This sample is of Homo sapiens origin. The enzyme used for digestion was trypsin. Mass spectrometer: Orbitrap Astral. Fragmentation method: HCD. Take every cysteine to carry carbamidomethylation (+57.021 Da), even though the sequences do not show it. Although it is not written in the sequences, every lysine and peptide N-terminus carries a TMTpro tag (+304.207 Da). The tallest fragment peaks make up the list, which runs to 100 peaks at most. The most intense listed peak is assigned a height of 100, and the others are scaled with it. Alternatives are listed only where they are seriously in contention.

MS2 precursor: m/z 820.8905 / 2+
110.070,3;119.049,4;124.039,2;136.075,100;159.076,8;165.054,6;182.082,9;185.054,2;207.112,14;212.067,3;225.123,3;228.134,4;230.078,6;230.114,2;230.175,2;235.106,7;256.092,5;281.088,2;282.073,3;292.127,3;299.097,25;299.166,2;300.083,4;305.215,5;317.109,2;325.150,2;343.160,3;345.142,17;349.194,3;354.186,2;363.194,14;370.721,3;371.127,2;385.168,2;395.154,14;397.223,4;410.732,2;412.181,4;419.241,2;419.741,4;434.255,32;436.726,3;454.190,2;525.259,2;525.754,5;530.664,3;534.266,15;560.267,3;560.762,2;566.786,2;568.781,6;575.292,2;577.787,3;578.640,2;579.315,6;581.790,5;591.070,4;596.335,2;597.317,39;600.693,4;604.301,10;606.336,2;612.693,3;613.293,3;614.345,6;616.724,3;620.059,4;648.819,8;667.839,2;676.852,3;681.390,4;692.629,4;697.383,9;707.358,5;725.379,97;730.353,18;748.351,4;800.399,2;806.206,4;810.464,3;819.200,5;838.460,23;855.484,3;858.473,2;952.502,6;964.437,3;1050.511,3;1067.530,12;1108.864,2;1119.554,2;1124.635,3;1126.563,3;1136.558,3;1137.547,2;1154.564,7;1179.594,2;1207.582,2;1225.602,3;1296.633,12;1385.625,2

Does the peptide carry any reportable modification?
No, none to report.

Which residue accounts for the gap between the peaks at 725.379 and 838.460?
Between the peaks lies a gap of 113.081, matching leucine or isoleucine (L/I), for which the residue mass is 113.084.

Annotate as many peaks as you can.
y1 at 182.082 | y2 at 345.142 | b1 at 434.255 | b2 at 597.317 | b3 at 725.379 | b4 at 838.460 | b5 at 952.502 | b6 at 1067.530 | b7 at 1154.564 | b8 at 1225.602 | b9 at 1296.633 | b2-H2O at 579.315 | b3-H2O at 707.358 | b6-NH3 at 1050.511 | b7-H2O at 1136.558 | b7-NH3 at 1137.547 | b8-H2O at 1207.582 | a3 at 697.383 | a4 at 810.464 | a7 at 1126.563 | SA internal at 159.076 | AY-CO internal at 207.112 | LN internal at 228.134 | ND internal at 230.078 | SAA internal at 230.114 | AY internal at 235.106 | YQ internal at 292.127 | NDS-H2O internal at 299.097 | NDS internal at 317.109 | LND internal at 343.160 | immonium Y at 136.075 | cleaved tag at 305.215

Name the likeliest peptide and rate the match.
EYQLNDSAAYY
ID confidence: confident